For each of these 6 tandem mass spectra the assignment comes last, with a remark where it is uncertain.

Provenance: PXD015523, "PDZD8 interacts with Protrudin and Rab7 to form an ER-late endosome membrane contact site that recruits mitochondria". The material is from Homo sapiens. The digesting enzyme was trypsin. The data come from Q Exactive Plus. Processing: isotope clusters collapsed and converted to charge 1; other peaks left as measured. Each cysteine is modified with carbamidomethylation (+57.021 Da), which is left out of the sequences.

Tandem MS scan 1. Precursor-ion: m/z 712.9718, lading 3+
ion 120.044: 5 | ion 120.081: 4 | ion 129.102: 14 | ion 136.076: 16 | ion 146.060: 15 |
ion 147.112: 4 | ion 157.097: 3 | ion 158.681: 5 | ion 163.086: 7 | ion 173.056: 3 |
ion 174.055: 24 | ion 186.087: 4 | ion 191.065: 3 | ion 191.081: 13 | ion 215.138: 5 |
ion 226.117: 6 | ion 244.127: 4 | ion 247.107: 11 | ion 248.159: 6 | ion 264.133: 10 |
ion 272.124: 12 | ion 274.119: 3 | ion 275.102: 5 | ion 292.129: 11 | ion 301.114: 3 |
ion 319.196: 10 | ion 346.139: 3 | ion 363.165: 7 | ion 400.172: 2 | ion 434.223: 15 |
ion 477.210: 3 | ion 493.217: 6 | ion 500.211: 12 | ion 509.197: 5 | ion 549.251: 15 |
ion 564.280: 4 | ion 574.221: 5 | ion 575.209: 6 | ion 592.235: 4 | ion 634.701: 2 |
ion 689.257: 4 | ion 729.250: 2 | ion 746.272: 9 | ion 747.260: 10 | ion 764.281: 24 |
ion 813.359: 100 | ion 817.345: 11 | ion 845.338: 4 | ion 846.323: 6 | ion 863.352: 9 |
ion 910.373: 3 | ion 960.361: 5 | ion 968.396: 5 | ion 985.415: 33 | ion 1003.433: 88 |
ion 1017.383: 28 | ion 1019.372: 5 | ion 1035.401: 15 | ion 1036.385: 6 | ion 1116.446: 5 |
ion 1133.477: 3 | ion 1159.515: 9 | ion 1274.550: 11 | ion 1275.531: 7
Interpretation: MHDECTPQQTMSSIQDTK
Confidence: 50%
Runners-up: MGSGNWEVTGPPCGSRCER (confidence 15%)
What each peak is for the leading candidate:
129.102	y1-H2O
147.112	y1
248.159	y2
1003.433	y17²⁺

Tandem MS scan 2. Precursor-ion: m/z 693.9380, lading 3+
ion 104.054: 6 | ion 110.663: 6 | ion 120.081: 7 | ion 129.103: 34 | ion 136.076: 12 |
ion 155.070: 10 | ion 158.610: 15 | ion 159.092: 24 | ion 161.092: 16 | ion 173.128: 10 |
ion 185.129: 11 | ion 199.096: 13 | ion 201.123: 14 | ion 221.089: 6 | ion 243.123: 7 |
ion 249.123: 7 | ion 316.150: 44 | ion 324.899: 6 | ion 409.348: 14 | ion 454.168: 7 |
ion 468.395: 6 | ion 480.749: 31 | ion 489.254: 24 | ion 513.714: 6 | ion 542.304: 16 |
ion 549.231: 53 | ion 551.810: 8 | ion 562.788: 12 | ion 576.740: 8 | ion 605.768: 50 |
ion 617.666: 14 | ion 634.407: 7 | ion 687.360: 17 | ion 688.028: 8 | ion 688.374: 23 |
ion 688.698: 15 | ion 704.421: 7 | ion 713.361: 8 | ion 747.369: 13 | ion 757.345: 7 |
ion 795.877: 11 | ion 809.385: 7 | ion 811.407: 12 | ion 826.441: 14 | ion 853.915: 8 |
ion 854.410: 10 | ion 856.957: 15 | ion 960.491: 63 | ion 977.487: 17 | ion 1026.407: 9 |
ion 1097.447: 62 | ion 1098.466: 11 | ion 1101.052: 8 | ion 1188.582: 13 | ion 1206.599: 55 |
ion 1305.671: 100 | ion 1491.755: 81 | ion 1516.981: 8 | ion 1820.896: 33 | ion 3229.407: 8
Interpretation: SCQSSCYRPTCGSGFYY
Confidence: 60%
Runners-up: none
What each peak is:
120.081	imm. F
136.076	imm. Y
549.231	y4

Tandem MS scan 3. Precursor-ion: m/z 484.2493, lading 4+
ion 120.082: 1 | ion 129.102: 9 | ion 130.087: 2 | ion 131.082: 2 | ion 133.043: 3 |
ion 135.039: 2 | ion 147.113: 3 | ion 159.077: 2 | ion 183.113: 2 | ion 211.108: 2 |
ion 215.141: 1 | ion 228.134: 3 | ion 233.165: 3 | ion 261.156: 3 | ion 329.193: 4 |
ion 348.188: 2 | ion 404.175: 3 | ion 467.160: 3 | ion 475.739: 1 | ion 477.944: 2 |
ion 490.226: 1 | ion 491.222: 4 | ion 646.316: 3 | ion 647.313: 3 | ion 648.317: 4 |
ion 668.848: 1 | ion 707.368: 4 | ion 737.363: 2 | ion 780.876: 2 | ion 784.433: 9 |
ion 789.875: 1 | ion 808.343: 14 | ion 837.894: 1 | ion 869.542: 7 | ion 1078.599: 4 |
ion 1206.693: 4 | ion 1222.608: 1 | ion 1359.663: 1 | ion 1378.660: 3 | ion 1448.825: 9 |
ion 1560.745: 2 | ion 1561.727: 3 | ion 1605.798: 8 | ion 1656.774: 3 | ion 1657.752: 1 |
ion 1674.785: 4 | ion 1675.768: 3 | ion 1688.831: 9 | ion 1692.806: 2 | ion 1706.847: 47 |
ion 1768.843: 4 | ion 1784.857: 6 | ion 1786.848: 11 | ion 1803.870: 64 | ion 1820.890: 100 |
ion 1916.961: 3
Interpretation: INTARPGGGRPGWEHSNK
Confidence: 90%
Runners-up: none
What each peak is:
129.102	y1-H2O
130.087	y1-NH3
131.082	y2²⁺
147.113	y1
211.108	b2-NH3
228.134	b2
261.156	y2
329.193	internal TAR
348.188	y3
1378.660	y13
1605.798	y15
1688.831	y16-H2O
1706.847	y16
1803.870	y17-NH3
1820.890	y17

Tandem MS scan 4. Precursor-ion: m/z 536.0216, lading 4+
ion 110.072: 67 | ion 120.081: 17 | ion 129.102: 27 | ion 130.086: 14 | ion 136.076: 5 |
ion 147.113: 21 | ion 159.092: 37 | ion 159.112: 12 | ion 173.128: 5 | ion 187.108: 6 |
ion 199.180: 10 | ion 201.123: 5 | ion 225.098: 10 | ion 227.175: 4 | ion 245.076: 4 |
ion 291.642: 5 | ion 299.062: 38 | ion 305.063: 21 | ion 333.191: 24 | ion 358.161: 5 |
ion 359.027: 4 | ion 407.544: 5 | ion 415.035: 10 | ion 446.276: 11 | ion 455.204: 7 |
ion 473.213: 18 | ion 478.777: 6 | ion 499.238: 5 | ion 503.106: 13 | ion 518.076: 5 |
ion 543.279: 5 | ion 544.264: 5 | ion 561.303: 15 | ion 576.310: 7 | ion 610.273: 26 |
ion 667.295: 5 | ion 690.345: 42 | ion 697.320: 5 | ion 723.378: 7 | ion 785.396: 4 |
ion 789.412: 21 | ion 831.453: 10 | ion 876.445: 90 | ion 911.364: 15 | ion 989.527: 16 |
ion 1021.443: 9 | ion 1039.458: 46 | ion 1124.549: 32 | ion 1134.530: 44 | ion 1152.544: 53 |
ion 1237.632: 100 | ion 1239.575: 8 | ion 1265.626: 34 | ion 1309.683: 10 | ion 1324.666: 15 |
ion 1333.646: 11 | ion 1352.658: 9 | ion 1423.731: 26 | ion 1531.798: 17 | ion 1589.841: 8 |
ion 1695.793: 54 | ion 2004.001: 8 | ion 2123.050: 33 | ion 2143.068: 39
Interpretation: HSTFHGEDKLISVEDLWK
Confidence: 99%
Runners-up: none
What each peak is:
110.072	imm. H
120.081	imm. F
129.102	y1-H2O
130.086	y1-NH3
147.113	y1
159.092	imm. W
159.112	internal SV-CO
173.128	internal IS-CO
187.108	internal SV
199.180	internal LI-CO
201.123	internal IS
225.098	b2
227.175	internal LI
245.076	internal ED
333.191	y2
358.161	internal EDL
446.276	y3
455.204	b4-H2O
473.213	b4
561.303	y4
610.273	b5
667.295	b6
690.345	y5
789.412	y6
876.445	y7
911.364	b8
989.527	y8
1021.443	b9-H2O
1039.458	b9
1124.549	a10
1134.530	b10-H2O
1152.544	b10
1237.632	a11
1265.626	b11
1324.666	a12
1352.658	b12
1531.798	y13
1695.793	b15
2004.001	y17

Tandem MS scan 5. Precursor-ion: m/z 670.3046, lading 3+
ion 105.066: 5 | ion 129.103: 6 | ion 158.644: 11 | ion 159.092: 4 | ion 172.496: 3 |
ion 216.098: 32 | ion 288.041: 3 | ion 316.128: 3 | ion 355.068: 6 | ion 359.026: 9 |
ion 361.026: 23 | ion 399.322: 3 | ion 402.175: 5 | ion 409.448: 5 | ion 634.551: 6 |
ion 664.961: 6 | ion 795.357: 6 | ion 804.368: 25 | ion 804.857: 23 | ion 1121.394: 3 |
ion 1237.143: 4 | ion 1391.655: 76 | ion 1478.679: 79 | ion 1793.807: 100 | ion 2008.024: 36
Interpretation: SQWESPSPTPSYRDSER
Confidence: 90%
Runners-up: none
What each peak is:
159.092	imm. W
216.098	b2
316.128	internal WE
402.175	b3
795.357	y14-H2O²⁺
804.368	y14²⁺
1391.655	y12
1478.679	y13
1793.807	y15

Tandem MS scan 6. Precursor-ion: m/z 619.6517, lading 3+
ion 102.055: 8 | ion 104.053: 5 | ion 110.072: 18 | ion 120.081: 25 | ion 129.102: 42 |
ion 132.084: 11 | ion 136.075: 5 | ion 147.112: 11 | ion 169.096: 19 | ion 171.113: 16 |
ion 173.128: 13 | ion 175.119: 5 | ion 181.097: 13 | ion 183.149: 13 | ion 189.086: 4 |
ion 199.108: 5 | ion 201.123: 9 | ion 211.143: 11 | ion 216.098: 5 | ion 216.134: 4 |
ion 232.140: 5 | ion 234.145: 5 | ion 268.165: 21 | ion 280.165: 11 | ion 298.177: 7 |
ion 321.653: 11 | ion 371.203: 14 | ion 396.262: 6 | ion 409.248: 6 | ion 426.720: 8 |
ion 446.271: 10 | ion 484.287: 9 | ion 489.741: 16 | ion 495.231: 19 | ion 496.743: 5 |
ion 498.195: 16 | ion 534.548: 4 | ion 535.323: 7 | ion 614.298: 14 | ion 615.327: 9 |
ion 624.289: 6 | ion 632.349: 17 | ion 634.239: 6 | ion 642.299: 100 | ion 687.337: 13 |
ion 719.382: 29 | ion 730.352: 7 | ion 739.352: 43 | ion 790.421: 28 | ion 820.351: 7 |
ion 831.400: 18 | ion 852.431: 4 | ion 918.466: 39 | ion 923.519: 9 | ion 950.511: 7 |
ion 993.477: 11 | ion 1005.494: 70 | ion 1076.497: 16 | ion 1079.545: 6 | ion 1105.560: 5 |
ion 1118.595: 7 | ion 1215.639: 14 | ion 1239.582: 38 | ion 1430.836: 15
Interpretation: HASAAGFPLSGAASWTLGR
Confidence: 99%
Runners-up: none
What each peak is:
110.072	imm. H
120.081	imm. F
171.113	internal LG
173.128	internal LS-CO
175.119	y1
183.149	internal PL-CO
201.123	internal LS
211.143	internal PL
216.098	internal SGA
232.140	y2
280.165	internal PLS-H2O
298.177	internal PLS
321.653	b7²⁺
426.720	b9²⁺
446.271	y4
489.741	b11-H2O²⁺
495.231	b6
615.327	y5-NH3
624.289	b7-H2O
632.349	y5
642.299	b7
719.382	y6
739.352	b8
790.421	y7
852.431	b9
1118.595	y11
1215.639	y12